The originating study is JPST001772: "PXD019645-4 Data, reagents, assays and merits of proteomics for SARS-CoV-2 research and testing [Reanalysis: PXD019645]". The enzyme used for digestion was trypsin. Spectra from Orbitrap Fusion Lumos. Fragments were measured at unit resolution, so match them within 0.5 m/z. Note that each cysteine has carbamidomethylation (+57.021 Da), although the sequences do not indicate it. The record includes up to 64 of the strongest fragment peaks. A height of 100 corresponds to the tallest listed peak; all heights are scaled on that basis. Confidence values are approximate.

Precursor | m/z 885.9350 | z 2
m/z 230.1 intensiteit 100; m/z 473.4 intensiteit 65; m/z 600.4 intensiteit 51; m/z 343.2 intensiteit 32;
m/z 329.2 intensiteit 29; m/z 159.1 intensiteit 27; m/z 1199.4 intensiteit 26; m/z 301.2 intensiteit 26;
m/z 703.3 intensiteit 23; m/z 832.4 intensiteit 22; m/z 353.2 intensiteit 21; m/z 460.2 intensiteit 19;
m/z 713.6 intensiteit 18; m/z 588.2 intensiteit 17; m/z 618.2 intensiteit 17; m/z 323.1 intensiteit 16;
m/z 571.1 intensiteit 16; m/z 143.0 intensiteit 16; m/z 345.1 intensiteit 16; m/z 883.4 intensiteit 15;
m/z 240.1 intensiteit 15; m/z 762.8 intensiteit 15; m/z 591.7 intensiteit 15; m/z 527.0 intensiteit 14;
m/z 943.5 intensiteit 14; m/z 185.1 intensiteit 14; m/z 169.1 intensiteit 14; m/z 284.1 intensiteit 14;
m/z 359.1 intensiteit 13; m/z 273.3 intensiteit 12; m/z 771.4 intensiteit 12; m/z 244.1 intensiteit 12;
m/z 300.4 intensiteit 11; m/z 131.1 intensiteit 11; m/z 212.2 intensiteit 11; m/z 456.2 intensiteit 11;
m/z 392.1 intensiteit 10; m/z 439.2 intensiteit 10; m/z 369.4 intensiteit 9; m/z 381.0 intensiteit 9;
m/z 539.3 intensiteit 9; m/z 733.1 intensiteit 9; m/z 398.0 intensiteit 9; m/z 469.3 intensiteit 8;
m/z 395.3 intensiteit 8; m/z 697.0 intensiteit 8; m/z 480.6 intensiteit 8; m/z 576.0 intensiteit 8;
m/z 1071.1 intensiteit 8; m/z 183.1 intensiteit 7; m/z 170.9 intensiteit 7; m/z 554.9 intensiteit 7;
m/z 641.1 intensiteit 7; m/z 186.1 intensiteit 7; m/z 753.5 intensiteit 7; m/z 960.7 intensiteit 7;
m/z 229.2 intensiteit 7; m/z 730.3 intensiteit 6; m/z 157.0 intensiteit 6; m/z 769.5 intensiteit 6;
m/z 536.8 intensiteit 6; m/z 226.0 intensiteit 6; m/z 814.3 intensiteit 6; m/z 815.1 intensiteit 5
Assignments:
- 473.4: y4
- 703.3: y6 +DD
- 832.4: y7 +E
- 960.7: y8 +Q
- 480.6: y8++
- 600.4: y11++ +PAA
- 771.4: y14++ +VEN
- 159.1: b2 +SA
- 230.1: b3 +A
- 329.2: b4 +V
- 456.2: y4-NH3
- 814.3: y7-H2O
- 212.2: b3-H2O
- 131.1: a2
- 301.2: a4
Candidate: SAAVENPAAQEDDRLGK
P(correct): 99%
Cleavages seen: 8 of 16